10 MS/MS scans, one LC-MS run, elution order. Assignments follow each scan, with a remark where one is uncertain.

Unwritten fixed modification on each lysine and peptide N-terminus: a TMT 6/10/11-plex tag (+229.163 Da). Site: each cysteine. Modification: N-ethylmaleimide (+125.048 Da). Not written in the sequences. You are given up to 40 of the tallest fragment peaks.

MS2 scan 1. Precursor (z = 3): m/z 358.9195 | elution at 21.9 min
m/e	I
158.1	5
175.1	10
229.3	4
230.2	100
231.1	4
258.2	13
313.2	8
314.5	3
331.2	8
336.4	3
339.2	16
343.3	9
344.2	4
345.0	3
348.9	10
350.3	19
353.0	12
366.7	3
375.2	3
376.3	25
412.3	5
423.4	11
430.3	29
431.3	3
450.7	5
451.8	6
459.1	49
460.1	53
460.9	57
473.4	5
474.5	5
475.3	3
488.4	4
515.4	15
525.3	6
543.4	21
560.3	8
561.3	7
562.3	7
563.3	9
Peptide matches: not identified

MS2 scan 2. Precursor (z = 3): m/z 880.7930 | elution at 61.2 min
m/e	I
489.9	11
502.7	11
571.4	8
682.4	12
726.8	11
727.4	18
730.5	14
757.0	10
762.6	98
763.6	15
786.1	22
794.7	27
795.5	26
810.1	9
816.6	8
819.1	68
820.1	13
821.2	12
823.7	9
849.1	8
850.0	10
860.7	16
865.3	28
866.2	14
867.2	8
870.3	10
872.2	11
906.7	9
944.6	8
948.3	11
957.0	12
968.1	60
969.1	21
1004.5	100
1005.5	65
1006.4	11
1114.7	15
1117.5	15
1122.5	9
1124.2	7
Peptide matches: {"VSSSSGSPAFSSAAALPPGSYASLGR": "possible, 60%"}
Ion assignments: 502.7 (y10++) | 682.4 (b13-H2O++) | 726.8 (b14++) | 762.6 (b15++) | 810.1 (y8 or b16-H2O++) | 819.1 (b16++) | 944.6 (b19++) | 1004.5 (y10) | 1005.5 (y10 isotope) | 1117.5 (y11)

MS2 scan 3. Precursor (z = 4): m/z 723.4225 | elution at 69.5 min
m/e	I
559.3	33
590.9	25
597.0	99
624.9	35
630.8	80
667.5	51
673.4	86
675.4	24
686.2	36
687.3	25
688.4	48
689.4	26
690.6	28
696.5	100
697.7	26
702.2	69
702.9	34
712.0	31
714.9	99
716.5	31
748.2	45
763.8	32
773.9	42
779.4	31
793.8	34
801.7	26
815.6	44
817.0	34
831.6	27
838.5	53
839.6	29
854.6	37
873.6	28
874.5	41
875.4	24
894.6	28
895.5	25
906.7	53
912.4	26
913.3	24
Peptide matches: unassigned

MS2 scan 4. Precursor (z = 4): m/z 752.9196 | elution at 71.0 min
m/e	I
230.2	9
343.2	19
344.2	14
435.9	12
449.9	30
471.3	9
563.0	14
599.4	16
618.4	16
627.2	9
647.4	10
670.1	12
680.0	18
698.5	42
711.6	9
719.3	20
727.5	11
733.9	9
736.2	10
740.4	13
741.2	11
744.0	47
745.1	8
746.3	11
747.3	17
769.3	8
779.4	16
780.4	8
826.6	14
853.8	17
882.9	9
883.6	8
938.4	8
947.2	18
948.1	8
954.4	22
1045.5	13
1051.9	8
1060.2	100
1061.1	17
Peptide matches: no peptide assigned

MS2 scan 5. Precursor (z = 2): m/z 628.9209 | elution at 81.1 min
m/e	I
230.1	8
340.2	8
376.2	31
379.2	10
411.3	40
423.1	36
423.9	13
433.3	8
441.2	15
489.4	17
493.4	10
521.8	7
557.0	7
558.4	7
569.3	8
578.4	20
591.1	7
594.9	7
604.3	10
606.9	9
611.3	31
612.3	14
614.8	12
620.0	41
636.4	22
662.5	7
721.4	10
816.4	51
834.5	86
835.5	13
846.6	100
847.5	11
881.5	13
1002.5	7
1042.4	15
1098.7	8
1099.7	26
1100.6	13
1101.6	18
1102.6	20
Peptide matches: no peptide assigned

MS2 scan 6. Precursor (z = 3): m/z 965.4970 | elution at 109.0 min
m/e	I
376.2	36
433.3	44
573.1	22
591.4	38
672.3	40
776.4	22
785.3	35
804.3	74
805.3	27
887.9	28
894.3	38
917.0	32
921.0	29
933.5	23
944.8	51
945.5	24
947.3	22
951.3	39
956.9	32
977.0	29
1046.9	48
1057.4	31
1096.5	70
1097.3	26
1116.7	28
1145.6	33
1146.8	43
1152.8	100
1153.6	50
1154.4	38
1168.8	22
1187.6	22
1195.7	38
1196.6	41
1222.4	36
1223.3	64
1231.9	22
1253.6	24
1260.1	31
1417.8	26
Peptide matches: {"ATEAMAPQLSLDNCYEVLSAGK": "probable, 90%"}
Elemental formula: C120[13C]8H206N28[15N]2O41S2 | From protein: Kelch repeat and BTB domain-containing protein 11 (Kbtbd11, Q8BNW9) | Organism: Mus musculus | Residues whose order the peaks leave open: A1-A6, P7-Q8, L9-L11, D12-E16, S19-A20
Ion assignments: 376.2 (y1) | 433.3 (y2) | 591.4 (y4) | 672.3 (b11++) | 776.4 (a6) | 804.3 (b6) | 805.3 (b6 isotope) | 933.5 (y14++) | 1046.9 (b16++) | 1096.5 (b17++) | 1152.8 (b18++) | 1231.9 (b20++) | 1260.1 (b21++)

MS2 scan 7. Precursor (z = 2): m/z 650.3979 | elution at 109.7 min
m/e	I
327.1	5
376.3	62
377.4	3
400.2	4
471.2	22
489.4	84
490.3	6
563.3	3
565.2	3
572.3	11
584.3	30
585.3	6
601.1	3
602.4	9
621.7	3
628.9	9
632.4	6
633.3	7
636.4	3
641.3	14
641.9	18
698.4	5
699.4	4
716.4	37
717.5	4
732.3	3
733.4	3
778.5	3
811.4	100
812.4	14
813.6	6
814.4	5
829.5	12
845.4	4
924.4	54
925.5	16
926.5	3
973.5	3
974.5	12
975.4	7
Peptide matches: no peptide assigned

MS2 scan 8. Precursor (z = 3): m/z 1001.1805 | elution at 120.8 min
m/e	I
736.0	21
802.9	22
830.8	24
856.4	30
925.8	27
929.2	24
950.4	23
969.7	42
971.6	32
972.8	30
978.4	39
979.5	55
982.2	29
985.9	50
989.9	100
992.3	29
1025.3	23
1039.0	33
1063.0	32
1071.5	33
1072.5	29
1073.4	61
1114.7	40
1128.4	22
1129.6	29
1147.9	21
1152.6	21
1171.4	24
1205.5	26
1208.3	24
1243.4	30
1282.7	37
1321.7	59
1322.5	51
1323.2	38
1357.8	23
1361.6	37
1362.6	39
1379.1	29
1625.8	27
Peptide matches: unassigned

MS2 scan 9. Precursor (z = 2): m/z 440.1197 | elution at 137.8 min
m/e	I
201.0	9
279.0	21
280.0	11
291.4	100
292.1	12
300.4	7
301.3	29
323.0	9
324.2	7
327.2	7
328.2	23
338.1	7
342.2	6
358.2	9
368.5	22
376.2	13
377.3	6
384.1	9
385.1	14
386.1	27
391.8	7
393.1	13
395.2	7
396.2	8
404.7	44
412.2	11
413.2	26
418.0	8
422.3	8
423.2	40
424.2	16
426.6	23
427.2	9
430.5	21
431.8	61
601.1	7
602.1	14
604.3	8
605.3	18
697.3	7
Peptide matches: unidentified

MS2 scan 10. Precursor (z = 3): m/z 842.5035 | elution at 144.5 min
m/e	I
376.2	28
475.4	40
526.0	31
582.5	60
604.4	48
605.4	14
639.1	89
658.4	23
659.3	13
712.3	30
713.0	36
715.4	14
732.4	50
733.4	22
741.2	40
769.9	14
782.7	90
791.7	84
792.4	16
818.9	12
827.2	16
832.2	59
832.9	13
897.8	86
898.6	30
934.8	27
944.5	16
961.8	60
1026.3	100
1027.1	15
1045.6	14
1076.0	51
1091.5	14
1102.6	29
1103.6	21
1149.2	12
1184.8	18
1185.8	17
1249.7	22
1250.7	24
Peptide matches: {"EKEISETSESLKTK": "unlikely, 35%"}
Ion assignments: 376.2 (y1) | 582.5 (y6++) | 604.4 (y12+++) | 741.2 (y9++) | 1045.6 (b5) | 1076.0 (b13++) | 1250.7 (y7)

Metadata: In terms of species, the sample is from Mus musculus. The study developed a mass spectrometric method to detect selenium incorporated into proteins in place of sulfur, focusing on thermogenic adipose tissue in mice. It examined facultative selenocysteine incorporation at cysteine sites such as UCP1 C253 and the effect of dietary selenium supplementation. Digestion was done with trypsin. The instrument was LTQ Orbitrap Velos, and the fragmentation method was CID. Low-resolution MS/MS; allow 0.5 m/z on fragment masses.